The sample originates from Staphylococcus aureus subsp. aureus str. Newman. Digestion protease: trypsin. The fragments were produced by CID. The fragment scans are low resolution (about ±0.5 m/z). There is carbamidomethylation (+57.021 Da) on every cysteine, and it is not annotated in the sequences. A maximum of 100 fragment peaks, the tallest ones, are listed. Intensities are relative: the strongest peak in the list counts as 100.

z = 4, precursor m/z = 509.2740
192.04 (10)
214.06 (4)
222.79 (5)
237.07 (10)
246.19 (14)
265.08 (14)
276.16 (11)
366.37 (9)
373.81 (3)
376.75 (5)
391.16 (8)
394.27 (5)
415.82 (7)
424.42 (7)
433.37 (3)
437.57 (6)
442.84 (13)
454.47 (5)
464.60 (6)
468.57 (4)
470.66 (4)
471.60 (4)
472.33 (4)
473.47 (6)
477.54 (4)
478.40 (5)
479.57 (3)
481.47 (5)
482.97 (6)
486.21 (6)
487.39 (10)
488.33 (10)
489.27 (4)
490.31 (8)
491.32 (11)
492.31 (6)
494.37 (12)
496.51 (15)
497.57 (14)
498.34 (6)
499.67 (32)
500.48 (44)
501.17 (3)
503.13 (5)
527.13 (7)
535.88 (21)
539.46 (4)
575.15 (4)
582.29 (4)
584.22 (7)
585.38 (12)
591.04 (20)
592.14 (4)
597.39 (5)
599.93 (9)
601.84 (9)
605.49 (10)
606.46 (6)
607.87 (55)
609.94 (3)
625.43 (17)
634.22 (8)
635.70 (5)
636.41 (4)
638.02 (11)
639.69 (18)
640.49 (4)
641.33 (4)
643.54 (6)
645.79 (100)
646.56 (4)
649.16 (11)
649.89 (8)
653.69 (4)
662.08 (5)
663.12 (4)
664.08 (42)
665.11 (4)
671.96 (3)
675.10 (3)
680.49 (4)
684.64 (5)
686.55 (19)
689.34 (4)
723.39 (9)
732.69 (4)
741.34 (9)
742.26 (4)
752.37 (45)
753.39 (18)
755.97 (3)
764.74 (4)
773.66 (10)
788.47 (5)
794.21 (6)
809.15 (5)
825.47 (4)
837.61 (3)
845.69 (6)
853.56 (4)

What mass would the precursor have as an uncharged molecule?
2033.067 Da, obtained as 4 × (m/z − 1.00728).

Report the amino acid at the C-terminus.
K, lysine.

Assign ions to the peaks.
* 246.19 = y2+
* 723.39 = y7+
* 487.39 = y9++
* 535.88 = y10++
* 585.38 = y11++
* 686.55 = y13++
* 607.87 = y17+++
* 645.79 = y18+++
* 214.06 = b2+
* 599.93 = b11++
* 773.66 = b14++

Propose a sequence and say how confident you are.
{"VNAHLQTTVPHIYAAGDVK": "confident"}